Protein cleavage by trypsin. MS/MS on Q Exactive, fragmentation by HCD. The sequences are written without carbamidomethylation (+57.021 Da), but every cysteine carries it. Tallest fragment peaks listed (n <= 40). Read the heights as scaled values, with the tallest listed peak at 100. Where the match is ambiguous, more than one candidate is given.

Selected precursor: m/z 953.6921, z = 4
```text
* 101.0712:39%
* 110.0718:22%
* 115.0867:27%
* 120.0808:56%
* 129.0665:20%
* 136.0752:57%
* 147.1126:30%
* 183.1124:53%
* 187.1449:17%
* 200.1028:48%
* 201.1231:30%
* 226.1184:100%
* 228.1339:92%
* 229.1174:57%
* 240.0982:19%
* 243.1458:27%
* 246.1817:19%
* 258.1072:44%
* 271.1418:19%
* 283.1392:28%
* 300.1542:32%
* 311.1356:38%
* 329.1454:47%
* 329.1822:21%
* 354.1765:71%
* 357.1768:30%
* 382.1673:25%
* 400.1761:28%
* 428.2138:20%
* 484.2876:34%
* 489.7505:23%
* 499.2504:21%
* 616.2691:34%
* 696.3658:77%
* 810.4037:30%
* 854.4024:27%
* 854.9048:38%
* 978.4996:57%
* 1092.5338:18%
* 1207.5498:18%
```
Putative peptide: GAVEAAQEIYDNHPGEYFLPQQFDNPANPDTHVK
Match confidence: fairly confident
Modified residues: none
Theoretical neutral mass: 3810.7550 Da
Precursor mass error: -4.1 ppm
Share of listed intensity explained: 87%
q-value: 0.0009
Neutral mass: 3810.739 Da
Stretches of unproven order: G1-A2, Q7-L19, P20-D24, P26-A27, P29-D30, T31-H32
Fragment annotation: 101.0712 a2 | 110.0718 immonium H | 120.0808 immonium F | 129.0665 b2 | 136.0752 immonium Y | 147.1126 y1 | 200.1028 internal AQ | 201.1231 internal VE-CO | 226.1184 internal PQ | 228.1339 b3 | 229.1174 internal VE | 240.0982 internal QE-H2O | 246.1817 y2 | 258.1072 internal QE | 271.1418 internal AAQ | 283.1392 internal NPA | 300.1542 internal AVE | 311.1356 internal AQE-H2O | 329.1454 internal AQE | 329.1822 a4 | 354.1765 internal PQQ | 357.1768 b4 | 428.2138 b5 | 484.2876 y4 | 489.7505 y9++ | 499.2504 b6 | 616.2691 internal PQQFD | 696.3658 y6 | 810.4037 y7 | 854.4024 y15++ | 854.9048 y15++ 13C | 978.4996 y9 | 1092.5338 y10